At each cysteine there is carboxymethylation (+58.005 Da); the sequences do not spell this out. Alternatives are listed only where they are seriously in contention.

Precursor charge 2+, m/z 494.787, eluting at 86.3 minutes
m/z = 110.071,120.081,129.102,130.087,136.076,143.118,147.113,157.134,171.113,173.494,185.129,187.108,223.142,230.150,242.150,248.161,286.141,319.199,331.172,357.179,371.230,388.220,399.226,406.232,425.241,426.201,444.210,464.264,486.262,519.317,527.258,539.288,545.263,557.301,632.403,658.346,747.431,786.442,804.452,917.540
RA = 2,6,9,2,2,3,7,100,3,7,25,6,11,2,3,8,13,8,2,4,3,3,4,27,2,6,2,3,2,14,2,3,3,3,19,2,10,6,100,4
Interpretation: ALGDLISATK
Posterior probability: 99%
Calculated mass: 987.5601 Da | Share of listed intensity explained: 85% | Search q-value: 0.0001 | Organism: Homo sapiens | Measured neutral mass: 987.559 Da
Labelled peaks: y1 at 147.113, y2 at 248.161, y3 at 319.199, y4 at 406.232, y5 at 519.317, y6 at 632.403, y7 at 747.431, y8 at 804.452, y9 at 917.540, b2 at 185.129, b3 at 242.150, b4 at 357.179, y1-H2O at 129.102, y1-NH3 at 130.087, y2-H2O at 230.150, y4-H2O at 388.220, y8-H2O at 786.442, a2 at 157.134, LG-CO internal at 143.118, LG internal at 171.113, LGD internal at 286.141, LGDL internal at 399.226

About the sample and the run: The sample under study is from Homo sapiens. Recorded for this sample: material: immortalized podocytes, streptavidin pulldown; treatment: BioID bait Cdc42; genotype: wild type. Digestion protease: trypsin. The instrument used was Orbitrap Fusion.